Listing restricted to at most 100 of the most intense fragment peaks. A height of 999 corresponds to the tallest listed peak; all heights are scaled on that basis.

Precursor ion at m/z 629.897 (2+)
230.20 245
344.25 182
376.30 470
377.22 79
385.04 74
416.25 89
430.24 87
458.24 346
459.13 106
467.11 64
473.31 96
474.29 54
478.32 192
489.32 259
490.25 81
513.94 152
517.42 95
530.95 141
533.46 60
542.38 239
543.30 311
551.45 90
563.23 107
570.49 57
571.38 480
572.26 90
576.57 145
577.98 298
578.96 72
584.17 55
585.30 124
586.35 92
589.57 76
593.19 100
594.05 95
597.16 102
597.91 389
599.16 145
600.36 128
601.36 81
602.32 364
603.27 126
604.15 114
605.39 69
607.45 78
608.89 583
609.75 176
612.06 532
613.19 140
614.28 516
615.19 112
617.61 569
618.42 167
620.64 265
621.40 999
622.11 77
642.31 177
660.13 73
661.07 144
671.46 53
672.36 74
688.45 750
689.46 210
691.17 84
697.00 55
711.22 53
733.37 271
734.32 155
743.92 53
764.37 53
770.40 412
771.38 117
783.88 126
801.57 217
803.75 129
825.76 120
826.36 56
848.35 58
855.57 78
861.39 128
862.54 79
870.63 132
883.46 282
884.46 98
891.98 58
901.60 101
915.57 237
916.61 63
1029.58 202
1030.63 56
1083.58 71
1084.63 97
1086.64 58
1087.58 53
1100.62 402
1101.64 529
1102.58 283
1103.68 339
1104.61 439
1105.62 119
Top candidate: [TMT6plex]-NNIAQLK[TMT6plex]
How sure: 0.99
Elemental formula: C50[13C]8H101N13[15N]2O15; Theoretical neutral mass: 1257.7811 Da; Share of listed intensity explained: 32%; Bond coverage: 6 of 6; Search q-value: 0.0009; Order not shown by the fragments: none
Ion assignments: b1 344.25; y1 376.30; y1 isotope 377.22; a2 430.24; b2 458.24; b2 isotope 459.13; y2 489.32; y2 isotope 490.25; a3 543.30; b3 571.38; b3 isotope 572.26; y3 617.61; y3 isotope 618.42; b4 642.31; y4-NH3 671.46; y4 688.45; y4 isotope 689.46; b5 770.40; b5 isotope 771.38; y5 801.57; a6 855.57; b6 883.46; b6 isotope 884.46; y6 915.57; y6 isotope 916.61

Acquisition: The material is from Mus musculus. Digestion protease: trypsin. Fragmentation: CID; instrument: Orbitrap Fusion Lumos. Low-resolution MS/MS; allow 0.5 m/z on fragment masses.